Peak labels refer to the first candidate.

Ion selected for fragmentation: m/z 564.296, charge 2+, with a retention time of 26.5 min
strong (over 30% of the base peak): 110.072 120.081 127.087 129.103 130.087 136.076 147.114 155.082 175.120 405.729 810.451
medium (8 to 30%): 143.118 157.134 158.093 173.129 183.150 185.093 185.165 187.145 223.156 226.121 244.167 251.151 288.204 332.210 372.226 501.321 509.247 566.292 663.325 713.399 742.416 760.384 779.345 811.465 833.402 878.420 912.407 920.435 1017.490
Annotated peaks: 175.120 = y1, 501.321 = y4, 713.399 = y6, 810.451 = y7, 405.729 = y7++, 155.082 = b2, 158.093 = y1-NH3, 127.087 = a2, 136.076 = imm(Y)
Suggested sequence: GPYPPDQVVR
Certainty: very high
Competing matches: none in contention
Mods: none
Calculated mass: 1126.5771 Da
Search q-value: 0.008
Order not shown by the fragments: G1-P2, P5-D6, Q7-V9

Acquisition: enzyme=trypsin. Fragmentation: HCD.